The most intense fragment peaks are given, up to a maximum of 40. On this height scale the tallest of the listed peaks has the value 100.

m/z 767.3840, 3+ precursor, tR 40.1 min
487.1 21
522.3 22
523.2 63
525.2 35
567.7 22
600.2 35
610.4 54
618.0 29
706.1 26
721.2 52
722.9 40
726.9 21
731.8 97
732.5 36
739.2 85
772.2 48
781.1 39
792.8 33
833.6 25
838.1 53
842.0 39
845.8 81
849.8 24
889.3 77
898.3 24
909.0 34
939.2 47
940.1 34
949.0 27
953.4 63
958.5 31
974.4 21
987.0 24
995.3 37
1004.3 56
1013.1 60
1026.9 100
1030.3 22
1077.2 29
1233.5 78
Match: [Carbamidomethyl]-FAQTLEKVC[Carbamidomethyl]VQTVESGAM[Oxidation]TK
Confidence: weak
Assignments:
b4-H2O+ 487.1
y5+ 523.2
b9++ 567.7
y6+ 610.4
b12++ 731.8
y7+ 739.2
b13++ 781.1
y8+ 838.1
y15++ 842.0
b14++ 845.8
b15++ 889.3
y16++ 898.3
y9+ 939.2
y9+ 13C 940.1
y17++ 949.0
b17++ 953.4
b8+ 974.4
y18++ 1013.1
b18++ 1026.9
b19++ 1077.2
b10+ 1233.5

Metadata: The sample under study is from Mus musculus. Conditions of this sample: material: heart ventricle lysate. The protease used was trypsin. Instrument: LTQ Orbitrap Discovery, CID. Fragment masses are of low resolution, good to about 0.5 m/z.